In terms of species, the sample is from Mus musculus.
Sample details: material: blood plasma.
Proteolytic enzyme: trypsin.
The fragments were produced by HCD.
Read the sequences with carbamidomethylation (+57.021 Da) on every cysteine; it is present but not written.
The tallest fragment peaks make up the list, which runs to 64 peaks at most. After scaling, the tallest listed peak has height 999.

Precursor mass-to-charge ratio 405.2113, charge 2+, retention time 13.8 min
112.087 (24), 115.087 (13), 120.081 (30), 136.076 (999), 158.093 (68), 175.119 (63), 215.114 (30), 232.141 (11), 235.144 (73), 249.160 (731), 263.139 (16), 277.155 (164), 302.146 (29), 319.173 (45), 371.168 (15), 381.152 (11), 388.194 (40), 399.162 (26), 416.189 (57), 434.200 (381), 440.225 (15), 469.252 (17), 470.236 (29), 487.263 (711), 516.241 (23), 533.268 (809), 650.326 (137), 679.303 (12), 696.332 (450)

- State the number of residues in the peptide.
  It contains 7 residues.

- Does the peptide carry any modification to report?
  Yes, it bears formylation on S4.

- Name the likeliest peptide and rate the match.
  LYVS[Formyl]SGR
P(correct): 90%

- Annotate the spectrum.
  175.119 y1+, 232.141 y2+, 319.173 y3+, 434.200 y4+, 533.268 y5+, 696.332 y6+, 277.155 b2+, 158.093 y1-NH3+, 215.114 y2-NH3+, 302.146 y3-NH3+, 416.189 y4-H2O+, 516.241 y5-NH3+, 679.303 y6-NH3+, 249.160 a2+, 235.144 internal YV-CO, 263.139 internal YV, 112.087 imm(R-NH3), 136.076 imm(Y)

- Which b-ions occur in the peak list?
  b2.

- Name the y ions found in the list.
  y1, y2, y3, y4, y5 and y6.